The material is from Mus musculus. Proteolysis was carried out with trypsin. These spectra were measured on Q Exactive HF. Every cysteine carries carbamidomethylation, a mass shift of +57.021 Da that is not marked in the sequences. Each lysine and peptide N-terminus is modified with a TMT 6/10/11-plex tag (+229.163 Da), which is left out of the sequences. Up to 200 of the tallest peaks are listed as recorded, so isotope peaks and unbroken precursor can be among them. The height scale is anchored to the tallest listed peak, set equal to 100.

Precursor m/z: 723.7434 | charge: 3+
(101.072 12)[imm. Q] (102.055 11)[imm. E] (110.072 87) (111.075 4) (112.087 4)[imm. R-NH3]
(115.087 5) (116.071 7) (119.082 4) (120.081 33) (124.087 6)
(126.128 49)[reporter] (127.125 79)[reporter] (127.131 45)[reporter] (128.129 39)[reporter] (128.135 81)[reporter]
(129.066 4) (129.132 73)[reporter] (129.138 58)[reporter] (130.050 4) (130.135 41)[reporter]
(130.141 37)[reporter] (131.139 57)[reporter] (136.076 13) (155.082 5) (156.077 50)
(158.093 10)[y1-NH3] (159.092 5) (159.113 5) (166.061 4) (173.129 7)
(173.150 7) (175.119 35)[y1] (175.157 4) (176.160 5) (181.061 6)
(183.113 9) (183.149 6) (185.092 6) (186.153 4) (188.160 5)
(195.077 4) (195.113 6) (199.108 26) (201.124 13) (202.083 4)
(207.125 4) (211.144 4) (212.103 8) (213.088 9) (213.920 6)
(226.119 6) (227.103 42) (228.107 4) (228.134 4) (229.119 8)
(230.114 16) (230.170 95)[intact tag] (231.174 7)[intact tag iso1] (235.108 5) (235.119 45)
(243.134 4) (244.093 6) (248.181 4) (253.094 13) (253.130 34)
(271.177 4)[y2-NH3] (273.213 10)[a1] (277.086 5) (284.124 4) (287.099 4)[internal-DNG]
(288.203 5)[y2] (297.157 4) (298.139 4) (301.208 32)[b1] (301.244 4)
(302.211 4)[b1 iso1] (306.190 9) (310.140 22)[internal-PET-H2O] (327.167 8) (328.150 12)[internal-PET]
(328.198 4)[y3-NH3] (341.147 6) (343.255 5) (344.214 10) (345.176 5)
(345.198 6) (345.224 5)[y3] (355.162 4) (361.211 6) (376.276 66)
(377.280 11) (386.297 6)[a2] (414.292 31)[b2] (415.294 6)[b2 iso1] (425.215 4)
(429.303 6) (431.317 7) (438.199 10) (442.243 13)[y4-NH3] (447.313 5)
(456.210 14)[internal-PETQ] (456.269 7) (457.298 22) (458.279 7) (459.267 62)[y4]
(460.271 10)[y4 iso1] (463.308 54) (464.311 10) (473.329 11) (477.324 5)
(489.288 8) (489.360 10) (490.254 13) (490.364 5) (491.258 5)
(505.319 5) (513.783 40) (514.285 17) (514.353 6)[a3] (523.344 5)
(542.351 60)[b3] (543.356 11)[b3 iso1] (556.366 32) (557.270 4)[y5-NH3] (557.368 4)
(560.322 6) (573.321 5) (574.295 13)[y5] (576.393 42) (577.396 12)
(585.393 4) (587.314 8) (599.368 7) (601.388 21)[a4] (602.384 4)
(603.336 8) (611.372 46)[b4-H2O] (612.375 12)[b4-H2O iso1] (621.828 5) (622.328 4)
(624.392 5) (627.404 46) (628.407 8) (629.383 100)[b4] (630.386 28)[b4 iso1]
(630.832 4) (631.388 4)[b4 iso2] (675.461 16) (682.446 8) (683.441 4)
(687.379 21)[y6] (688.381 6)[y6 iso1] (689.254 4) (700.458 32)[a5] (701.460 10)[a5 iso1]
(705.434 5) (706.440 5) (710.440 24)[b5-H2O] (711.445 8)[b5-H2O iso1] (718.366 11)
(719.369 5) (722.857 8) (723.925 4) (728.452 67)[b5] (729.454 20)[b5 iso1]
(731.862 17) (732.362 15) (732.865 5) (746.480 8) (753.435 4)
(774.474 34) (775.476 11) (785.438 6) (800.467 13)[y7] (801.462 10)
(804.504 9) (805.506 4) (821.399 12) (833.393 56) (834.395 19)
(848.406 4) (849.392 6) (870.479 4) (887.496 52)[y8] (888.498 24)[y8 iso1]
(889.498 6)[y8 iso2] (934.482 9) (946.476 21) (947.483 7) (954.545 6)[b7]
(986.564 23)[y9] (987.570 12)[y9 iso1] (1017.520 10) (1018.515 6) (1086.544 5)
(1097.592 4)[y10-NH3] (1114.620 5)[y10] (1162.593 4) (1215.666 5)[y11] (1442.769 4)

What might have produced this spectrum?
ALQSVPETQVSILDNGLR
Estimated probability: 0.99
Lower-ranked matches: none in contention